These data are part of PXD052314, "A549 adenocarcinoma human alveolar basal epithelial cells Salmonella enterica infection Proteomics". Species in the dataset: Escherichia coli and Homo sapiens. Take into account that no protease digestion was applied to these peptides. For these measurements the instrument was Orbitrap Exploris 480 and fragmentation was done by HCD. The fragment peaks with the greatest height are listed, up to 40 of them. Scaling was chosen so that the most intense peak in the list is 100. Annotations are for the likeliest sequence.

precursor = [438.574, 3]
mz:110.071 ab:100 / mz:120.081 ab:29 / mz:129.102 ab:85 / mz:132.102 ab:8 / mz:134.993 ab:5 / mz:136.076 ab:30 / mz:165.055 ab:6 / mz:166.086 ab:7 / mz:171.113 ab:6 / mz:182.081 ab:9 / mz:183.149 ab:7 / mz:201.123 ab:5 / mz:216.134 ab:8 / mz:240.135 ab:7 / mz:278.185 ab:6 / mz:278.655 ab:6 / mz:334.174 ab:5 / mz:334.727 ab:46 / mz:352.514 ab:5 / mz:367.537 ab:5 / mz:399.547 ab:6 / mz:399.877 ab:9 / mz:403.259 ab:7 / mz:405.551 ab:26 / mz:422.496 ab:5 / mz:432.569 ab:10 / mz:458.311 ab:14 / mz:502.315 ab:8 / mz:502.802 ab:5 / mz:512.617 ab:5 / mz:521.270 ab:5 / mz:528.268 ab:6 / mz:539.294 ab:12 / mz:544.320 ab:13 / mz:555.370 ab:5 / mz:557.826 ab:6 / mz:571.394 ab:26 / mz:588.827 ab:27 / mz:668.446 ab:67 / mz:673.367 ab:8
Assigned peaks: 544.32 [y5], 673.37 [y6 +E], 588.83 [y10^2], 528.27 [b4], 432.57 [precursor-H2O^3], 110.07 [H immonium], 120.08 [F immonium]
Possible identities: {"HSRFLEGVRNV": 0.90}
PTMs: none | Backbone bonds with an ion: 4 of 10 | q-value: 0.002 | Neutral mass: 1312.700 Da | Residues the ladder does not order: S2-F4, G7-V11